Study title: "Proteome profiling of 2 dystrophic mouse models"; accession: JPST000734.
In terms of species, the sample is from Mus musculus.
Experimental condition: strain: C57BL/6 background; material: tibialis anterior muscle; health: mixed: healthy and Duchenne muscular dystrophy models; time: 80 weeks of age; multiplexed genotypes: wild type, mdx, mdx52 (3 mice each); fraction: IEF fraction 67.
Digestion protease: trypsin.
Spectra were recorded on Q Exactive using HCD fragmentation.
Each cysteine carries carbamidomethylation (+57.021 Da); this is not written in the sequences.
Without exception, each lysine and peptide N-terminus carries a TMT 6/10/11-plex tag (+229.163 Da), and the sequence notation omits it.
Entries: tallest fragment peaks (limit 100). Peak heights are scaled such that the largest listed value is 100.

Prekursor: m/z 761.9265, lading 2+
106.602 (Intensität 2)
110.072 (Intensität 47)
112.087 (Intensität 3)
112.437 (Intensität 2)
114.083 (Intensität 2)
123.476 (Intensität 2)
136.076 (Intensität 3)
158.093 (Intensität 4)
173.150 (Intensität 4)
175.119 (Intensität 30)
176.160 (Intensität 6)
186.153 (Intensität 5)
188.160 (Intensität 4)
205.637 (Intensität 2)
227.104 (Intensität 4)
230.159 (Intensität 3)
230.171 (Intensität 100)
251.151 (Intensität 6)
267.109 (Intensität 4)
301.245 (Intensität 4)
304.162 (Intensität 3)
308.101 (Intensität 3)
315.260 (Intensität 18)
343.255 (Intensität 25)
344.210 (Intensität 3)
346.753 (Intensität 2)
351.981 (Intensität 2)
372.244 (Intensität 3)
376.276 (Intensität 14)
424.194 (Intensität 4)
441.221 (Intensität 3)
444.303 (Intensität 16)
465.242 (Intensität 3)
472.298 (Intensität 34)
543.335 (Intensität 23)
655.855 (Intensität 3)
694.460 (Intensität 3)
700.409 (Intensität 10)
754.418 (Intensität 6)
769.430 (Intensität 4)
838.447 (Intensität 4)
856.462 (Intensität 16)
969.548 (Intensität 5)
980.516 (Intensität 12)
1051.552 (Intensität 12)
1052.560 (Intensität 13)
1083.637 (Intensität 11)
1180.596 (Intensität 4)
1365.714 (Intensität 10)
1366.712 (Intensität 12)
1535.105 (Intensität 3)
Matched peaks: 175.119 [y1], 304.162 [y2], 441.221 [y3], 754.418 [y6], 980.516 [y8], 1051.552 [y9], 1180.596 [y10], 343.255 [b1], 472.298 [b2], 543.335 [b3], 769.430 [b5], 856.462 [b6], 969.548 [b7], 158.093 [y1-17], 424.194 [y3-17], 838.447 [b6-18], 315.260 [a1], 444.303 [a2], 227.104 [internal-PE], 251.151 [internal-LH], 267.109 [internal-HE], 110.072 [imm(H)], 112.087 [imm(R-17)], 230.171 [whole tag], 1052.560 [y9 M+1]
Plausible peptides:
* LEAPESILHER 0.99
Chemical formula: C64[13C]4H112N17[15N]O21 | Precursor error: +2.0 ppm | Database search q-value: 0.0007 | Source protein: Titin (Ttn, A2ASS6) | Protein positions: 3439-3449 | Neutral mass: 1521.838 Da | Order not shown by the fragments: P4-E5